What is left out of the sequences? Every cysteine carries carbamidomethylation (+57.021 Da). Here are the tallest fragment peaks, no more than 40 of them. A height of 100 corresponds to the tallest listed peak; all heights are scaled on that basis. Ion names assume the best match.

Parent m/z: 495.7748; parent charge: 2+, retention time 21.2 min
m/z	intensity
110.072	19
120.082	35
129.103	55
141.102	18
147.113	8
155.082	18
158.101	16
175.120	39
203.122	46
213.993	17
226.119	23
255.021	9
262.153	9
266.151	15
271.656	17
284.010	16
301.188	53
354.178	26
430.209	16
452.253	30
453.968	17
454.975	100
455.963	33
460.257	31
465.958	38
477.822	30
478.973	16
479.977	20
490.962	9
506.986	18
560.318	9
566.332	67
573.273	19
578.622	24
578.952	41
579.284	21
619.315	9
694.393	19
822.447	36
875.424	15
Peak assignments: 566.332 [y_6], 129.103 [y_1-H2O], 301.188 [y_3], 822.447 [y_10], 460.257 [y_11^2+], 452.253 [y_5-NH3], 354.178 [b_5], 226.119 [b_3], 694.393 [y_8], 141.102 [a_2], 266.151 [int(APP)], 619.315 [b_8], 147.113 [y_1]
Match: APGAGAPPAPGK
How sure: 99%
Also possible: n/a
Mods: none
Chemical formula: C44H71N13O13
Precursor mass error: +5.7 ppm
Cleavages seen: 9 of 11
Observed mass: 989.535 Da
Residues whose order the peaks leave open: P10-G11

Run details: The specimen is from Homo sapiens. Frag. method: HCD.